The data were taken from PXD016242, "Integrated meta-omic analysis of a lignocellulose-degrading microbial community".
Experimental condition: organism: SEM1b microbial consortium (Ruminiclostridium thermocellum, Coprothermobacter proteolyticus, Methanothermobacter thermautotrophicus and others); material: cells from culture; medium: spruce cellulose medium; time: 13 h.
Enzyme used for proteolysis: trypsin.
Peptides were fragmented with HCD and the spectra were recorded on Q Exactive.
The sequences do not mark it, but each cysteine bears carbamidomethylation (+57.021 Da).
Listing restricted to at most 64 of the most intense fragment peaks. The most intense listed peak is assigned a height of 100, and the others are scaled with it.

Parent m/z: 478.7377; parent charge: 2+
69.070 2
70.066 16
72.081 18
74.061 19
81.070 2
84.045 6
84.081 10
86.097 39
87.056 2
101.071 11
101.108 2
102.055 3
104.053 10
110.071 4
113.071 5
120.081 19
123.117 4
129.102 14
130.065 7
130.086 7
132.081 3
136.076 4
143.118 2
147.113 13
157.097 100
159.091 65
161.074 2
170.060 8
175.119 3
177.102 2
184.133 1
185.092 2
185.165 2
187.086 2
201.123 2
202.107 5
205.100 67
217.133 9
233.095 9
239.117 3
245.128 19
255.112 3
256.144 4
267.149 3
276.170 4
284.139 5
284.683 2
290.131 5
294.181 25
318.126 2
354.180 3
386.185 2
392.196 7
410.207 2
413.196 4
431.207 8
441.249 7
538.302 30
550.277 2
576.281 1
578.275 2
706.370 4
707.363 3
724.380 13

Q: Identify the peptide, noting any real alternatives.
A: TMWPFFK (99%)

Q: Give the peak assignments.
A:
* 70.07 = imm(P)
* 74.06 = a1
* 84.08 = imm(K-17)
* 101.11 = imm(K)
* 104.05 = imm(M)
* 120.08 = imm(F)
* 129.10 = y1-18
* 130.09 = y1-17
* 147.11 = y1
* 159.09 = imm(W)
* 205.10 = a2
* 217.13 = int. PF-28
* 233.10 = b2
* 245.13 = int. PF
* 256.14 = int. WP-28
* 276.17 = y2-18
* 284.14 = int. WP
* 290.13 = int. MW-28
* 294.18 = y2
* 318.13 = int. MW
* 354.18 = y5-17^2
* 392.20 = int. PFF
* 431.21 = int. WPF
* 441.25 = y3
* 538.30 = y4
* 578.28 = int. WPFF
* 724.38 = y5

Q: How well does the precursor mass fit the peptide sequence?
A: Theory gives m/z 478.7386; the error is then -1.8 ppm.

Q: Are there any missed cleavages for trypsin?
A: No, none.